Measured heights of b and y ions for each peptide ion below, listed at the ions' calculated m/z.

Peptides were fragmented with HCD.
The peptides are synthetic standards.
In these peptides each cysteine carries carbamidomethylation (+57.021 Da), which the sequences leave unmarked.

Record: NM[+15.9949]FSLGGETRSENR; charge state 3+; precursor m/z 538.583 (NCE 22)
262.09 = 3020 b2
289.16 = 100 y2
381.70 = 158 y6++
409.15 = 472 b3
446.22 = 92 y7++
474.73 = 584 y8++
496.19 = 108 b4
503.24 = 2803 y9++
559.78 = 1495 y10++
603.30 = 4583 y11++
676.83 = 10000 y12++
750.35 = 138 y13++

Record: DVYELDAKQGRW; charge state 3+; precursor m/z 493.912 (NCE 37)
205.10 = 1942 y1
215.10 = 2234 b2
337.69 = 1559 y5++
361.20 = 508 y2
373.21 = 3354 y6++
418.22 = 4641 y3
430.72 = 2585 y7++
487.26 = 3782 y8++
546.28 = 10000 y4
551.79 = 2419 y9++
633.32 = 2666 y10++
674.37 = 6357 y5
745.41 = 8389 y6
860.44 = 8457 y7
973.52 = 5454 y8
1102.56 = 1066 y9

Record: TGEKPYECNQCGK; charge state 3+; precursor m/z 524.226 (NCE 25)
147.11 = 333 y1
159.08 = 2729 b2
204.13 = 864 y2
288.12 = 509 b3
303.64 = 349 y5++
338.67 = 356 b6++
364.16 = 1978 y3
383.65 = 1757 y6++
403.19 = 2181 b7++
448.17 = 371 y7++
483.21 = 591 b8++
492.22 = 1396 y4
540.23 = 319 b9++
578.23 = 961 y9++
604.26 = 575 b10++
606.27 = 3179 y5
642.28 = 2102 y10++
676.33 = 1383 b6
684.27 = 277 b11++
706.80 = 4707 y11++
735.31 = 10000 y12++
766.30 = 3171 y6
805.37 = 1857 b7
895.34 = 603 y7
965.40 = 410 b8
1155.46 = 747 y9

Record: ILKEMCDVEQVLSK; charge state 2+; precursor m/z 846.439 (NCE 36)
147.11 = 3914 y1
227.18 = 1959 b2
234.14 = 10000 y2
347.23 = 6787 y3
355.27 = 767 b3
445.71 = 230 b7++
446.30 = 3225 y4
484.31 = 5620 b4
495.24 = 693 b8++
559.76 = 318 b9++
574.36 = 2424 y5
615.35 = 1097 b5
703.40 = 2830 y6
733.35 = 3735 y12++
775.38 = 776 b6
789.90 = 824 y13++
802.47 = 2145 y7
890.41 = 1388 b7
917.49 = 2465 y8
989.48 = 1833 b8
1077.52 = 3132 y9
1118.52 = 1181 b9
1208.56 = 4028 y10
1246.58 = 1231 b10
1337.61 = 3052 y11
1345.65 = 374 b11
1465.70 = 903 y12

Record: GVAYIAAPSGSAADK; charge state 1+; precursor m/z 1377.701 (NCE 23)
391.20 = 120 b4
504.28 = 231 b5
548.27 = 448 y6
575.32 = 450 b6
646.36 = 1416 b7
732.35 = 10000 y8
743.41 = 124 b8
803.39 = 3269 y9
830.44 = 249 b9
874.43 = 2008 y10
887.46 = 183 b10
974.49 = 523 b11
987.51 = 856 y11
1045.53 = 482 b12
1116.57 = 754 b13
1150.57 = 529 y12
1221.61 = 494 y13
1231.60 = 1869 b14

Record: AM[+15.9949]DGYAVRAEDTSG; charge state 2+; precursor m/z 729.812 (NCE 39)
163.07 = 6763 y2
219.08 = 6006 b2
264.12 = 1028 y3
334.11 = 3247 b3
391.13 = 1593 b4
508.19 = 706 y5
579.23 = 405 y6
735.33 = 4714 y7
834.40 = 5210 y8
880.40 = 587 b8
905.43 = 10000 y9
1068.50 = 3457 y10
1080.48 = 249 b10
1125.52 = 9600 y11
1195.50 = 843 b11
1240.54 = 9321 y12

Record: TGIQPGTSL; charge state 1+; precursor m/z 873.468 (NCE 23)
159.08 = 12 b2
272.16 = 188 b3
320.18 = 26 y3
377.20 = 24 y4
400.22 = 587 b4
474.26 = 10000 y5
497.27 = 130 b5
554.29 = 170 b6
602.31 = 754 y6
655.34 = 828 b7
715.40 = 77 y7
742.37 = 694 b8
772.42 = 16 y8